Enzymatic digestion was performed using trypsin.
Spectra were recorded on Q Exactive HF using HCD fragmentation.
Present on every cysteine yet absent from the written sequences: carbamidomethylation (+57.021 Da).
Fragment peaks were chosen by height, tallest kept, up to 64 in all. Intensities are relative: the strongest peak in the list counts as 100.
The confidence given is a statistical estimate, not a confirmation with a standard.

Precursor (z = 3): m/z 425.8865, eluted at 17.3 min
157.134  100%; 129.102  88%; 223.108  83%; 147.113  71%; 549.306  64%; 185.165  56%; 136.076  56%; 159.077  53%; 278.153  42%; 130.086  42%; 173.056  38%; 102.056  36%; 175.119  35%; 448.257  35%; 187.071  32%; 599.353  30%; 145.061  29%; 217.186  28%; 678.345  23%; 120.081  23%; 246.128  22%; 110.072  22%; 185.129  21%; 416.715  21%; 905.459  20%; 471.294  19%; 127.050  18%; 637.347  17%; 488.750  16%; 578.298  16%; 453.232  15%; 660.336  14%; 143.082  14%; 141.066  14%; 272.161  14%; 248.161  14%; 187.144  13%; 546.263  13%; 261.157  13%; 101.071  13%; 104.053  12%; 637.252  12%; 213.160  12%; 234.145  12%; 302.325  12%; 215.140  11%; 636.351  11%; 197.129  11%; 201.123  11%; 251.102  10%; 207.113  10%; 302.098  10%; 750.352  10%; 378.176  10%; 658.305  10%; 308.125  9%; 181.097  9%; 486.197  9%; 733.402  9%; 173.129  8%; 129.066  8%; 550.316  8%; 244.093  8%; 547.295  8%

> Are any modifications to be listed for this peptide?
No, there is none to report.

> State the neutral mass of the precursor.
Mass (neutral) 1274.638 Da, computed as (m/z − 1.00728) × 3.

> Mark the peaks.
{"y_1 +K": 147.113, "y_2 +T": 248.161, "y_6": 733.402, "y_8 +GD": 905.459, "y_8++": 453.232, "y_9++ +A": 488.750, "y_10++ +D": 546.263, "b_2 +AI": 185.129, "y_1-H2O": 129.102, "y_1-NH3": 130.086, "a_2": 157.134, "a_3": 272.161, "internal DAG": 244.093, "internal GDE": 302.098, "imm. E": 102.056}

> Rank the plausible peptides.
1) AIDAGDEDKITK [near certain, 99%]

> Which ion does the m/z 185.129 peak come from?
That's b_2 at m/z 185.129, in other words the first 2 residues (AI), charge 1+.